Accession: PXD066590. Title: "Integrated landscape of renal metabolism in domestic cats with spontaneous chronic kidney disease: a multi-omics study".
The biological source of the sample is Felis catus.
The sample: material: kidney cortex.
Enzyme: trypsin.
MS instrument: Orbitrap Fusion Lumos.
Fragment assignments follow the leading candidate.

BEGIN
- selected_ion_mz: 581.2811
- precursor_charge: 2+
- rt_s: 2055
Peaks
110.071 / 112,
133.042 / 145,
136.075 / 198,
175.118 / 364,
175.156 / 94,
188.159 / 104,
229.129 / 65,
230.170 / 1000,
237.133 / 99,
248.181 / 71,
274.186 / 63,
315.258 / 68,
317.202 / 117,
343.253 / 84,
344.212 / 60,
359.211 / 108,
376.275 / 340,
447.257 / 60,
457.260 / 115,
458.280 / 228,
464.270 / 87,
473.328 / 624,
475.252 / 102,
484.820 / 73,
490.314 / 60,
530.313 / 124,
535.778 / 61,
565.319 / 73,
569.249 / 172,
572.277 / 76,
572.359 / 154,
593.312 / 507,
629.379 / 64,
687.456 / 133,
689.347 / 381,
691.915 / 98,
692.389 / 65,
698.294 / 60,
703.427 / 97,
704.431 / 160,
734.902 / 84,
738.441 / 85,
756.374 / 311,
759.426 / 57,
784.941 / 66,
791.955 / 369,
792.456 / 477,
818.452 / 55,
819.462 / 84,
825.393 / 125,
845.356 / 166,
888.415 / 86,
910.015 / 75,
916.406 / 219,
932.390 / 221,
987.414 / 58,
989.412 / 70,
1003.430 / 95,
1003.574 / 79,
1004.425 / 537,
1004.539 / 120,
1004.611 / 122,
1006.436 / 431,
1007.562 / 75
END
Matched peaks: 133.04 imm. C(cam) | 136.08 imm. Y | 175.12 y1 | 229.13 y2-NH3 | 230.17 intact tag | 317.20 b1 | 464.27 b2 | 565.32 a3 | 569.25 y4 | 572.28 precursor-H2O++ | 593.31 b3 | 698.29 y5 | 756.37 b4 | 845.36 y6 | 888.42 a5 | 916.41 b5
Proposed peptide: (+229.16)-SFEYC(+57.02)AR
Estimated probability: 98%
Not ruled out: none
Share of listed intensity explained: 34%
Backbone bonds with an ion: 6 of 6
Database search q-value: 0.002
Residues the ladder does not order: none